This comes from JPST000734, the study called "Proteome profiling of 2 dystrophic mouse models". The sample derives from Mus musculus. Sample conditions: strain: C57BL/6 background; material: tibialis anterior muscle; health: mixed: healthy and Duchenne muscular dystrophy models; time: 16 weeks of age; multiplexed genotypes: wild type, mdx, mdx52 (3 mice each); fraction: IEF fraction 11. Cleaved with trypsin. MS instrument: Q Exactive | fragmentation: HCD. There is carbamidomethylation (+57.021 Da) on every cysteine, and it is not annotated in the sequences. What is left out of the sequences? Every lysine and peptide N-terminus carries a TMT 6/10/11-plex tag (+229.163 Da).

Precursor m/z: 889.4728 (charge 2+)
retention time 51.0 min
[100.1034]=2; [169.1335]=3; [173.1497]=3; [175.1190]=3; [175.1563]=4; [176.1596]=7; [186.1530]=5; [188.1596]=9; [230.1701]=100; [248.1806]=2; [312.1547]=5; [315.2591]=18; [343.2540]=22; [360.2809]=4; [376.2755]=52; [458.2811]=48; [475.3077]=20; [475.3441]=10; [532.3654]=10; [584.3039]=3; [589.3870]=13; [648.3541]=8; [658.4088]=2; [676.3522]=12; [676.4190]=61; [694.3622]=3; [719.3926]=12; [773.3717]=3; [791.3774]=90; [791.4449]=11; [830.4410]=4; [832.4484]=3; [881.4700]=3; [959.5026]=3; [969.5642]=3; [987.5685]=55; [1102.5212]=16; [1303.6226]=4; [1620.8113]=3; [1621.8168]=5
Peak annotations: 376.2755 (y1 +K), 475.3441 (y2 +V), 532.3654 (y3 +G), 589.3870 (y4 +G), 676.4190 (y5 +S), 791.4449 (y6 +D), 987.5685 (y8 +PV), 343.2540 (b1 +L), 458.2811 (b2 +D), 676.3522 (b3 +W[Dioxidation]), 791.3774 (b4 +D), 1102.5212 (b7 +PVD), 658.4088 (y5-H2O), 969.5642 (y8-H2O), 773.3717 (b4-H2O), 315.2591 (a1), 648.3541 (a3), 312.1547 (internal DPV), 230.1701 (cleaved tag)
What it could be: {"LDW[Dioxidation]DPVDSGGVK": 0.90}
Mods: dioxidation on W3 | Calculated mass: 1776.9300 Da | Precursor mass error: +0.6 ppm | Intensity explained: 84% | Measured neutral mass: 1776.931 Da | Residues the ladder does not order: P5-V6